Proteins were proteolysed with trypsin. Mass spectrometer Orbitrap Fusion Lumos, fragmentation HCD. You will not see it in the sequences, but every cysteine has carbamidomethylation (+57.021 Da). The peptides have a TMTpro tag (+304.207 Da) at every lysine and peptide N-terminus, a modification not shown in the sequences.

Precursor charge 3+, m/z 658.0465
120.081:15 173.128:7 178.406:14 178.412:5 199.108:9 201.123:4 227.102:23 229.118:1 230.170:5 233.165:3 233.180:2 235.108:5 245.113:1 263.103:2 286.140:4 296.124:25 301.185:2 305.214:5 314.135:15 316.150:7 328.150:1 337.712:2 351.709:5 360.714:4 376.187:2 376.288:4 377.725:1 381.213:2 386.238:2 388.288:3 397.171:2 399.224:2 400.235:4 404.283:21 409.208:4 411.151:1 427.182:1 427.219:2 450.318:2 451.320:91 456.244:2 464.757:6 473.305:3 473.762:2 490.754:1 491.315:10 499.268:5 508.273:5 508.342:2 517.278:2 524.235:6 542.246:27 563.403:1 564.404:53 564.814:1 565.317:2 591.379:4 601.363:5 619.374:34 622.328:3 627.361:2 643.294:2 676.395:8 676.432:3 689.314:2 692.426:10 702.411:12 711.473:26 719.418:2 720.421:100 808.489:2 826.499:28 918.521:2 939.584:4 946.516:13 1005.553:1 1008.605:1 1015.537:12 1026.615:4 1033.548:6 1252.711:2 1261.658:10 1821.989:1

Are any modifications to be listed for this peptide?
The answer is no.

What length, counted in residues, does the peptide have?
Residue count: 12.

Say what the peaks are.
* 451.320 = y(1) +K
* 564.404 = y(2) +L
* 711.473 = y(3) +F
* 826.499 = y(4) +D
* 939.584 = y(5) +L
* 1026.615 = y(6) +S
* 1252.711 = y(8) +PE
* 404.283 = b(1) +V
* 491.315 = b(2) +S
* 619.374 = b(3) +Q
* 720.421 = b(4) +T
* 946.516 = b(6) +PE
* 1033.548 = b(7) +S
* 1261.658 = b(9) +LD
* 808.489 = y(4)-18
* 1008.605 = y(6)-18
* 473.305 = b(2)-18
* 601.363 = b(3)-18
* 702.411 = b(4)-18
* 1015.537 = b(7)-18
* 376.288 = a(1)
* 591.379 = a(3)
* 692.426 = a(4)
* 918.521 = a(6)
* 1005.553 = a(7)
* 173.128 = internal-SL-28
* 199.108 = internal-TP
* 201.123 = internal-SL
* 227.102 = internal-PE
* 229.118 = internal-LD
* 235.108 = internal-DF-28
* 263.103 = internal-DF
* 296.124 = internal-PES-18
* 314.135 = internal-PES
* 316.150 = internal-SLD
* 328.150 = internal-TPE
* 376.187 = internal-LDF
* 427.219 = internal-PESL
* 542.246 = internal-PESLD
* 689.314 = internal-PESLDF
* 120.081 = imm(F)
* 305.214 = intact tag

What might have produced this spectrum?
1) VSQTPESLDFLK, probability 99%

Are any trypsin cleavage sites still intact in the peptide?
No site was missed.